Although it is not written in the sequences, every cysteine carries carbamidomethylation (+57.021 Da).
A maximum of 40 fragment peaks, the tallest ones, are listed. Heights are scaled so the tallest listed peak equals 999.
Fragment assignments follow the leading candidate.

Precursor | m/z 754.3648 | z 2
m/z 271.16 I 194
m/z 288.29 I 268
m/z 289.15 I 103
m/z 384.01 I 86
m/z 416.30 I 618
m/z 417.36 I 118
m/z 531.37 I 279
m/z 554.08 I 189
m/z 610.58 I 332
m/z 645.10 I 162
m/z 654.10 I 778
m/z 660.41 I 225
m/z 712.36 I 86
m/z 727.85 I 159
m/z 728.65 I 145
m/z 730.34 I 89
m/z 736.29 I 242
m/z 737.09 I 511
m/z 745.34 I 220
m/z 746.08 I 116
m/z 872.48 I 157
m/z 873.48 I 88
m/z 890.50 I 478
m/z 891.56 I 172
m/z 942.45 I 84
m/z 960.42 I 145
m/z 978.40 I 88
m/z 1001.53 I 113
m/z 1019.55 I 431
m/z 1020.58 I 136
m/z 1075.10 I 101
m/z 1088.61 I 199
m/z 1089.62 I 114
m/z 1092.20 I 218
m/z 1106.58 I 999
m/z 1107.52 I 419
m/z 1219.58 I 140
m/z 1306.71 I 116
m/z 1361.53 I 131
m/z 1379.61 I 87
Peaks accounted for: 271.16 (b3-H2O+), 289.15 (b3+), 416.30 (y3+), 417.36 (y3+ isotope), 531.37 (y4+), 554.08 (y9++), 610.58 (y10++), 654.10 (y11++), 660.41 (y5+), 730.34 (b7-NH3+), 745.34 (parent-H2O++), 872.48 (y7-H2O+), 890.50 (y7+), 891.56 (y7+ isotope), 960.42 (b9-NH3+), 1001.53 (y8-H2O+), 1019.55 (y8+), 1020.58 (y8+ isotope), 1088.61 (y9-H2O+), 1089.62 (y9-H2O+ isotope), 1106.58 (y9+), 1107.52 (y9+ isotope), 1219.58 (y10+), 1306.71 (y11+), 1361.53 (b12+)
Candidates:
#1 SNSLSEETEDLRK, probability 99%
Calculated mass: 1506.7162 Da | Matched intensity: 74% | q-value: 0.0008 | Observed mass: 1506.715 Da | Residues whose order the peaks leave open: S1-N2, E7-T8, L11-R12

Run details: Source species: Oryza sativa. Recorded for this sample: material: undifferentiated cultured cells; extract: tryptic digest. Proteins were digested with trypsin. MS/MS acquired on LTQ Orbitrap. MS2 resolution: low (0.5 m/z tolerance).